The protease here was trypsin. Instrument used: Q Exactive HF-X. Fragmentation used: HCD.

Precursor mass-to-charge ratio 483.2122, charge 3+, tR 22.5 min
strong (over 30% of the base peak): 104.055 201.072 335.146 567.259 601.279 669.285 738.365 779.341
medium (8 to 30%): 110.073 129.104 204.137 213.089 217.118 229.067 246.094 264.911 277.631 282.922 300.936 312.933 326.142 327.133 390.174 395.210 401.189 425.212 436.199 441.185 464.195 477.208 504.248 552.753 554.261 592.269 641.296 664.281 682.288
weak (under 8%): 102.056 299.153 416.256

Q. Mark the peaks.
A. 335.15: b5++; 104.06: immonium M; 669.29: b5; 567.26: y5; 779.34: y7; 395.21: y3; 682.29: y6; 390.17: y7++; 277.63: b4++; 425.21: b3; 110.07: immonium H; 213.09: int. DP; 441.19: b7++; 477.21: p-H2O+++; 664.28: y6-H2O; 326.14: b5-H2O++; 554.26: b4; 102.06: immonium E

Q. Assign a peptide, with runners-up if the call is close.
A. MRHEDPN(+0.98)GDYGR (99%)